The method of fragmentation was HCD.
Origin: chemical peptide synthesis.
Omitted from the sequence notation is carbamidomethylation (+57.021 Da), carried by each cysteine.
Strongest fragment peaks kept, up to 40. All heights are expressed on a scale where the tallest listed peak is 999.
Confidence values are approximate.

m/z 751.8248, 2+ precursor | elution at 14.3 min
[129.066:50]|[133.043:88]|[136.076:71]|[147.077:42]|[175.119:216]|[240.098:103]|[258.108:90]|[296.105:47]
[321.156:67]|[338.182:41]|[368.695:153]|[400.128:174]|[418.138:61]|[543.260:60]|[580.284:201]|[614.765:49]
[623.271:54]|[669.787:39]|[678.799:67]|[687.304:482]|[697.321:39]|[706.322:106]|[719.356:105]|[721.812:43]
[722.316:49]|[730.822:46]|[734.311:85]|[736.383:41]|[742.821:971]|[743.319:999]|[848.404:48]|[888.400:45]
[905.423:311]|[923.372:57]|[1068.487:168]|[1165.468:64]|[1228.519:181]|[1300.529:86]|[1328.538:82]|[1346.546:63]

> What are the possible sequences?
EQCYGERGGQYR - 0.99

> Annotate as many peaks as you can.
mz,ion
175.119,y1
338.182,y2
580.284,y5
736.383,y6
368.695,y6²⁺
543.260,y9²⁺
623.271,y10²⁺
687.304,y11²⁺
258.108,b2
418.138,b3
923.372,b7
1165.468,b10
1328.538,b11
321.156,y2-NH3
719.356,y6-NH3
848.404,y7-NH3
905.423,y8-NH3
1068.487,y9-NH3
1228.519,y10-NH3
614.765,y10-NH3²⁺
240.098,b2-H2O
400.128,b3-H2O
1300.529,a11
742.821,prec-H2O²⁺
743.319,prec-NH3²⁺
133.043,immonium C(cam)
136.076,immonium Y